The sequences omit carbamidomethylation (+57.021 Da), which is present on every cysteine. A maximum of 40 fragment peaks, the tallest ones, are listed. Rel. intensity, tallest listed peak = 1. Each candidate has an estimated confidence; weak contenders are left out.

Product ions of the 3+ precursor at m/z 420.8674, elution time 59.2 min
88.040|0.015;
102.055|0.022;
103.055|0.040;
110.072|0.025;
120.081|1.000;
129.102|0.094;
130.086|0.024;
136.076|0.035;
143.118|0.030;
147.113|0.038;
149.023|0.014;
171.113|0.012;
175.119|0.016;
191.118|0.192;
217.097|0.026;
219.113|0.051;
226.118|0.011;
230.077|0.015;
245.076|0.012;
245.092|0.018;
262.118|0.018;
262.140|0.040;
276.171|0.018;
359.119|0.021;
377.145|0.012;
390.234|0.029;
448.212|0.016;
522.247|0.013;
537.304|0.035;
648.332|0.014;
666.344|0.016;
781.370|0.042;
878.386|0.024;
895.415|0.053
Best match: FAFNDEFKDK
Est. probability: 99%
Competing matches: none close
PTMs: none
Molecular formula: C59H81N13O18
Matched intensity: 88%
Cleavages seen: 8 of 9
Species: Dicentrarchus labrax
Precursor neutral mass: 1259.580 Da
Order not fixed by the main ion series: F1-A2
Peak assignments:
ion	m/z
y1	147.113
y2	262.140
y3	390.234
y4	537.304
y5	666.344
y6	781.370
y7	895.415
y7^2	448.212
b2	219.113
y1-H2O	129.102
y1-NH3	130.086
y5-H2O	648.332
y7-NH3	878.386
a2	191.118
int ND	230.077
int DE	245.076
int FN	262.118
int FK	276.171
int NDE	359.119
int FND	377.145
immonium D	88.040
immonium E	102.055
immonium F	120.081

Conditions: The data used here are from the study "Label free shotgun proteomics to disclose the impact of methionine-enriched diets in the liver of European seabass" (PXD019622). Sample organism: Dicentrarchus labrax. Recorded for this sample: material: liver; time: 85 days of feeding. Digestion was done with trypsin. Measured on Q Exactive.